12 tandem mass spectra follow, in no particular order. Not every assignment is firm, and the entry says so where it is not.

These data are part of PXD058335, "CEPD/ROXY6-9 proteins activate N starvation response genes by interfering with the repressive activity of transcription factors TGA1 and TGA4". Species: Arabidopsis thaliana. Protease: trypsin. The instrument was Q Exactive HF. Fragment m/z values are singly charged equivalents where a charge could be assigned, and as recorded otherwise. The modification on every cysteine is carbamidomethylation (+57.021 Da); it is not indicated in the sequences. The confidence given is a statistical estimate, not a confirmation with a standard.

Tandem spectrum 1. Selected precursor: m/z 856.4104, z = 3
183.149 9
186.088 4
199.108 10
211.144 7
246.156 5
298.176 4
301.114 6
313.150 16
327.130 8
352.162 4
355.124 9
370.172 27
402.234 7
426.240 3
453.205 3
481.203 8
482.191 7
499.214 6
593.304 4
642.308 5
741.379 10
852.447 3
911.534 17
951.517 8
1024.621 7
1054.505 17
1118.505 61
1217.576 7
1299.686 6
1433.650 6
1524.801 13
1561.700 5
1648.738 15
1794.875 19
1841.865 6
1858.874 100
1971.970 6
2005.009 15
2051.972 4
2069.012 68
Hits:
#1 (+27.99)-VANGEPLPLSQSEVPM(+15.99)SGHAFEAR	moderate
Peaks accounted for:
PL-CO internal	183.149
AN internal	186.088
b2	199.108
PL internal	211.144
y2	246.156
PLS internal	298.176
NGE internal	301.114
b3	313.150
b4-H2O	352.162
b4	370.172
b5-H2O	481.203
b5-NH3	482.191
b5	499.214
y5	593.304
PLSQSE internal	642.308
y10-CH4SO	1054.505
y10	1118.505
y11	1217.576
y13	1433.650
y14	1561.700
y15	1648.738
y17-CH4SO	1794.875
y17	1858.874
y18	1971.970
y19-CH4SO	2005.009
y19-NH3	2051.972
y19	2069.012

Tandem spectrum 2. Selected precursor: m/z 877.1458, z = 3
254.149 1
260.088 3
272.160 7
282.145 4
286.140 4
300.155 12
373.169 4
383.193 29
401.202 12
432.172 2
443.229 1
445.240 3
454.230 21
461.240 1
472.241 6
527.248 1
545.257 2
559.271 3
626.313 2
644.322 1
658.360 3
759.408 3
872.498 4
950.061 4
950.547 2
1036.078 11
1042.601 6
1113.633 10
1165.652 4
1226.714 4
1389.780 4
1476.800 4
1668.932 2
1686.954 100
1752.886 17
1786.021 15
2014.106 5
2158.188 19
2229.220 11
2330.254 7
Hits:
#1 (+27.99)-GTITASGDLVPLSYIAGLLTGRPNSK	moderate
#2 GT(+27.99)ITASGDLVPLSYIAGLLTGRPNSK	very weak
The doubt is over which residue is modified.
Peaks accounted for, taking the likeliest candidate:
SGD internal	260.088
a3	272.160
b3-H2O	282.145
GDL internal	286.140
b3	300.155
SGDL internal	373.169
b4-H2O	383.193
b4	401.202
y4	445.240
b5-H2O	454.230
PLSY internal	461.240
b5	472.241
b6	559.271
y6	658.360
y7	759.408
y8	872.498
y18^2	950.061
y20^2	1036.078
y10	1042.601
y11	1113.633
y23^2	1165.652
y12	1226.714
y13	1389.780
y14	1476.800
y16-H2O	1668.932
y16	1686.954
y17	1786.021
y19	2014.106
y21	2158.188
y22	2229.220
y23	2330.254

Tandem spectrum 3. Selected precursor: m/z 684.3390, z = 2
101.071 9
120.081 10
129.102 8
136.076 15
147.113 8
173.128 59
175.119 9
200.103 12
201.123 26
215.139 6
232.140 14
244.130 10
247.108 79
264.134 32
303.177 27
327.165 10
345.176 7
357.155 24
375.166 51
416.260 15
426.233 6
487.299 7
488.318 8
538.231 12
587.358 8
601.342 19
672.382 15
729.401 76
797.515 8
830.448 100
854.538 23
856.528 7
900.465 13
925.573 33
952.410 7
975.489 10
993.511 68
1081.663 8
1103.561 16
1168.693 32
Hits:
#1 (+27.99)-FAQYTGANAIAGR	strong
Intensity explained: 64%
Cleavages seen: 11 of 12
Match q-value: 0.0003
Peaks accounted for:
imm(Q)	101.071
imm(F)	120.081
imm(Y)	136.076
y1	175.119
AQ internal	200.103
y2	232.140
b2	247.108
y3	303.177
b3-H2O	357.155
b3	375.166
y4	416.260
y5	487.299
b4	538.231
y6	601.342
y7	672.382
y8	729.401
y9	830.448
b9	952.410
y10	993.511
y11-H2O	1103.561

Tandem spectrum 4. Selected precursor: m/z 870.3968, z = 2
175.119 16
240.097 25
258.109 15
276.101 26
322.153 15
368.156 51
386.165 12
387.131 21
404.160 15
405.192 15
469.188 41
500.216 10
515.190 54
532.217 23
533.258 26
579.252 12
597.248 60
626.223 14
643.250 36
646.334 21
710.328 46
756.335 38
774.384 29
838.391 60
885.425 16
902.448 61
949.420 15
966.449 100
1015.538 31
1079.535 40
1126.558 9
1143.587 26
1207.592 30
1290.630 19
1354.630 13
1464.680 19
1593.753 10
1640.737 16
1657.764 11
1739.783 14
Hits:
#1 EQQM(+15.99)QIQQLQMM(+31.99)R	weak
#2 EQQM(+15.99)QIQQLQM(+31.99)MR	very weak
The doubt is over which residue is modified.
Peaks accounted for, taking the likeliest candidate:
y1	175.119
b2-H2O	240.097
b2	258.109
QM(+15.99) internal	276.101
b3-H2O	368.156
b3	386.165
QQM(+15.99) internal	404.160
y3	469.188
b4-H2O	515.190
QQM(+15.99)Q internal	532.217
y4	597.248
b5-H2O	643.250
y5	710.328
b6-H2O	756.335
y6	838.391
y7-NH3	949.420
y7	966.449
y8	1079.535
y9	1207.592
y10-CH4SO	1290.630
y10	1354.630
p	1739.783

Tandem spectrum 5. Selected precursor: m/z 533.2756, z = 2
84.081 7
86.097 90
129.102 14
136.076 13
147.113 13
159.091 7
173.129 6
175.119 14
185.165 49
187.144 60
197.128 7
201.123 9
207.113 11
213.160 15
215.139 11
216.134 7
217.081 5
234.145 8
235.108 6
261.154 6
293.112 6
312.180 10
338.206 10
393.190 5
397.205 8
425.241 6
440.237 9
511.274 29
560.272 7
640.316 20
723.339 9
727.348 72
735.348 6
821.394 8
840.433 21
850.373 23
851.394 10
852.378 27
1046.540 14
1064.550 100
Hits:
#1 LVEYYYSK picked at isotope +1	very strong
Intensity explained: 35%
Cleavages seen: 6 of 7
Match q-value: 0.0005
Peaks accounted for:
imm(K-NH3)	84.081
imm(L/I)	86.097
y1-H2O	129.102
imm(Y)	136.076
y1	147.113
a2	185.165
b2	213.160
y2-H2O	216.134
y2	234.145
y3	397.205
y4	560.272
y5	723.339
y6	852.378

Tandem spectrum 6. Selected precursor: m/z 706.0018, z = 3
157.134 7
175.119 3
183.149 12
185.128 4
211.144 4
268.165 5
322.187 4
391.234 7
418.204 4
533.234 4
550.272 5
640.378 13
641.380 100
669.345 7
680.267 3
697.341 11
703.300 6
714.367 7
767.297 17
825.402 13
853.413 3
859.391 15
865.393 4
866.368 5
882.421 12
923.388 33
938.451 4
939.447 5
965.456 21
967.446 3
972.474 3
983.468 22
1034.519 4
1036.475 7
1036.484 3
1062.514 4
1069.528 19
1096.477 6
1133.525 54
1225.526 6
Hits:
#1 AIHGGNFQGTPIGVSM(+15.99)DNT(+27.99)R	strong
Intensity explained: 66%
Cleavages seen: 15 of 19
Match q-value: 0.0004
Peaks accounted for:
a2	157.134
y1	175.119
PI-CO internal	183.149
b2	185.128
PI internal	211.144
PIG internal	268.165
b3	322.187
y3	418.204
y4	533.234
b6	550.272
a7	669.345
y5	680.267
b7	697.341
y6-CH4SO	703.300
y6	767.297
b8	825.402
y8-CH4SO	859.391
b9-NH3	865.393
y7	866.368
b9	882.421
y8	923.388
b10-H2O	965.456
y9-CH4SO	972.474
b10	983.468
y9	1036.475
b11-H2O	1062.514
y10-CH4SO	1069.528
y10	1133.525

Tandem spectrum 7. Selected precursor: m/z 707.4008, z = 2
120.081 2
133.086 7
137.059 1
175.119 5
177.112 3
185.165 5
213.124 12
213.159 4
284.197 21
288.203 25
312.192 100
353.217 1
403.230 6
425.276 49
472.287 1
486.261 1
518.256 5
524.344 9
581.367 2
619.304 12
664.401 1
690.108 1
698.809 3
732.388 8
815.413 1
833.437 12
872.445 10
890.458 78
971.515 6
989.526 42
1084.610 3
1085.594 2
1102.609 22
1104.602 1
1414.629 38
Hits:
#1 (+27.99)-IAVLVGTITDDLR	strong
Intensity explained: 87%
Cleavages seen: 11 of 12
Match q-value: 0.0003
Peaks accounted for:
y1	175.119
VL-CO internal	185.165
b2	213.124
VL internal	213.159
a3	284.197
y2	288.203
b3	312.192
y3	403.230
b4	425.276
y9-H2O^2	486.261
y4	518.256
b5	524.344
b6	581.367
y5	619.304
b7-H2O	664.401
y6	732.388
y7	833.437
y8-H2O	872.445
y8	890.458
y9-H2O	971.515
y9	989.526
y10	1102.609

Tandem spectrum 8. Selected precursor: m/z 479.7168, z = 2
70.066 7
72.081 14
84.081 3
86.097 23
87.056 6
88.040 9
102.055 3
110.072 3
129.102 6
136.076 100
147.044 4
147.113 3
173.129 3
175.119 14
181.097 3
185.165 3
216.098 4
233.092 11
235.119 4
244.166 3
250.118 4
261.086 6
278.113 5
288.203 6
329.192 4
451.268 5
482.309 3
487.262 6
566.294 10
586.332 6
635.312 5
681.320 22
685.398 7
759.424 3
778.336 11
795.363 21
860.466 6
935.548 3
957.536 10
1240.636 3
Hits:
#1 YNDS(+27.99)YLR	strong
Intensity explained: 65%
Cleavages seen: 6 of 6
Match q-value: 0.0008
Peaks accounted for:
imm(L/I)	86.097
imm(N)	87.056
imm(D)	88.040
imm(Y)	136.076
y1	175.119
a2	250.118
b2-NH3	261.086
b2	278.113
y2	288.203
y3	451.268
y4	566.294
y5	681.320
y6-NH3	778.336
y6	795.363

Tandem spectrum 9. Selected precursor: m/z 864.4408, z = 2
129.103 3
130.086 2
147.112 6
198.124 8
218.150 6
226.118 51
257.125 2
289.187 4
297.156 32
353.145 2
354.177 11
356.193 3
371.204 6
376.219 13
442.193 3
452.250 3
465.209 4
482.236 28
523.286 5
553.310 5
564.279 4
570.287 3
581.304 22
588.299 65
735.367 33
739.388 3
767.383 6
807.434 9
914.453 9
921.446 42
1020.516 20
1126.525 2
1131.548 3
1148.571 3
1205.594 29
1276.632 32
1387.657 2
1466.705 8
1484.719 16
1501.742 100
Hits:
#1 (+27.99)-VVPQAGQVWFPDSAAK	strong
Intensity explained: 92%
Cleavages seen: 12 of 15
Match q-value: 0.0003
Peaks accounted for:
y1-H2O	129.103
y1-NH3	130.086
y1	147.112
PQ-CO internal	198.124
y2	218.150
PQ internal	226.118
QAG internal	257.125
y3	289.187
PQA internal	297.156
PQAG internal	354.177
AGQV internal	356.193
y4	376.219
PDSAA internal	442.193
b4	452.250
PQAGQ internal	482.236
b5	523.286
y6-H2O	570.287
PQAGQV internal	581.304
y6	588.299
y7	735.367
b8	807.434
y8	921.446
y9	1020.516
y10-NH3	1131.548
y10	1148.571
y11	1205.594
y12	1276.632
y13-NH3	1387.657
y14-NH3	1484.719
y14	1501.742

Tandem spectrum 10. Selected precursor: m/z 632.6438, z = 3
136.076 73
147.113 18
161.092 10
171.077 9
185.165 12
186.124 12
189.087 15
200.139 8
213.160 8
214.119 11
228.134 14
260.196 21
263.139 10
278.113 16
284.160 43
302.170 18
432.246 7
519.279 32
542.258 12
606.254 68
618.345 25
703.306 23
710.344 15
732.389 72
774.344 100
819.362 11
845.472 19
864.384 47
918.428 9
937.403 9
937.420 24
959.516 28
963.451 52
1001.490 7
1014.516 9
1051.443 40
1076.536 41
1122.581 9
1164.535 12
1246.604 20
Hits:
#1 KM(+15.99)NSD(+14.02)PAYNINVSGDIK	weak
#2 K(+14.02)M(+15.99)NSDPAYNINVSGDIK	very weak
The doubt is over which residue is modified.
Peaks accounted for, taking the likeliest candidate:
imm(Y)	136.076
y1	147.113
NV-CO internal	186.124
NI-CO internal	200.139
NV internal	214.119
NI internal	228.134
y2	260.196
YN internal	278.113
y4	432.246
y5	519.279
b5-CH4SO	542.258
b5	606.254
y6	618.345
b6	703.306
b7-CH4SO	710.344
y7	732.389
b7	774.344
y8	845.472
b8	937.403
y9	959.516
b9	1051.443
y10	1122.581
b10	1164.535

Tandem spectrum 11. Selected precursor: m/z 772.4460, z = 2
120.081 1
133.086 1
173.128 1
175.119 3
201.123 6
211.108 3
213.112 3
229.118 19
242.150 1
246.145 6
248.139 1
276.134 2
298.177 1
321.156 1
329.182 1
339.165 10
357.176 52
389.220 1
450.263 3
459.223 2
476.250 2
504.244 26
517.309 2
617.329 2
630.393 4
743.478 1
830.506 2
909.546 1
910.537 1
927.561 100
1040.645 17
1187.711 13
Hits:
#1 (+27.99)-SLQFLPSIISAALR	moderate
#2 S(+27.99)LQFLPSIISAALR	very weak
The doubt is over which residue is modified.
Peaks accounted for, taking the likeliest candidate:
imm(F)	120.081
y1	175.119
a2	201.123
b2-H2O	211.108
b2	229.118
LQ internal	242.150
QF-CO internal	248.139
QF internal	276.134
LPS internal	298.177
a3	329.182
b3-H2O	339.165
b3	357.176
LQF internal	389.220
a4	476.250
b4	504.244
y5	517.309
b5	617.329
y6	630.393
y7	743.478
y8	830.506
y9-H2O	909.546
y9-NH3	910.537
y9	927.561
y10	1040.645
y11	1187.711

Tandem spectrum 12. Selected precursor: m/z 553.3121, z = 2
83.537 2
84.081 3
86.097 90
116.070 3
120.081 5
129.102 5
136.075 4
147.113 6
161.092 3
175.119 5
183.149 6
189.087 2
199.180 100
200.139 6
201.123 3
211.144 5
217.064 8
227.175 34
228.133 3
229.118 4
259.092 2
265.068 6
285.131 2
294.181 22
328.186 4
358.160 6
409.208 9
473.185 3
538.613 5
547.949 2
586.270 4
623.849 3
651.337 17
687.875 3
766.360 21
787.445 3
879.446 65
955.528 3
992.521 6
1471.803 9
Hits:
#1 LILDVE(+14.02)DFK	strong
Intensity explained: 83%
Cleavages seen: 7 of 8
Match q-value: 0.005
Peaks accounted for:
imm(K-NH3)	84.081
imm(L/I)	86.097
imm(F)	120.081
y1-H2O	129.102
y1	147.113
a2	199.180
LD-CO internal	201.123
b2	227.175
LD internal	229.118
E(+14.02)D internal	259.092
y2	294.181
LDV internal	328.186
DVE(+14.02) internal	358.160
y3	409.208
DVE(+14.02)D internal	473.185
y5	651.337
y6	766.360
y7	879.446
y8	992.521